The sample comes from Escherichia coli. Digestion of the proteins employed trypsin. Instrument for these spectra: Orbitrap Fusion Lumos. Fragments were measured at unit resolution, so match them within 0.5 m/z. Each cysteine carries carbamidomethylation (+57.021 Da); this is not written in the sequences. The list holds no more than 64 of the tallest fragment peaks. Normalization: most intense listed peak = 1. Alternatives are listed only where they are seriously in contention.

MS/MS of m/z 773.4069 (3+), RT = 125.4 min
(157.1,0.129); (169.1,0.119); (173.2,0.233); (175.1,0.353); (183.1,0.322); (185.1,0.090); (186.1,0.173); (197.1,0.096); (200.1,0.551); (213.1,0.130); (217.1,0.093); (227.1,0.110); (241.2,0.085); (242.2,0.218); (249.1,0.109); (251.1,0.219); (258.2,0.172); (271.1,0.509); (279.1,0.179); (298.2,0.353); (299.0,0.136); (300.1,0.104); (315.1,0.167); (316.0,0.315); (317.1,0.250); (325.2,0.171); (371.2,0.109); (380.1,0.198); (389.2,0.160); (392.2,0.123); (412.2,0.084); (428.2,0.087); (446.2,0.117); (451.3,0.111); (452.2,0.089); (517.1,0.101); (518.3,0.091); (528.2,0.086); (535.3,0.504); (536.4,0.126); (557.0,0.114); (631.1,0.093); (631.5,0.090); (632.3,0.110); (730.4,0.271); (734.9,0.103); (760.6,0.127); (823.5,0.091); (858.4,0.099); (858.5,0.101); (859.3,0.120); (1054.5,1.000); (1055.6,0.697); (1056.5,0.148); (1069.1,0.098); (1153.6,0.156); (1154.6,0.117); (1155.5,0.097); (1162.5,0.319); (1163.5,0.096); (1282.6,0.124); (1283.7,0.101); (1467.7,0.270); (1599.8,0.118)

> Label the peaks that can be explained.
175.1 = y1, 389.2 = y3, 631.1 = y5, 730.4 = y6, 858.5 = y7, 1054.5 = y9, 1153.6 = y10, 1282.6 = y11, 428.2 = y11(3+), 1467.7 = y13, 316.0 = b3, 157.1 = y1-18, 371.2 = y3-18, 183.1 = b2-18, 298.2 = b3-18, 1055.6 = y9 13C, 1154.6 = y10 13C, 1283.7 = y11 13C

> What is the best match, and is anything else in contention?
VTDYLQMGQEVPVKVLEVDR
Conf.: confident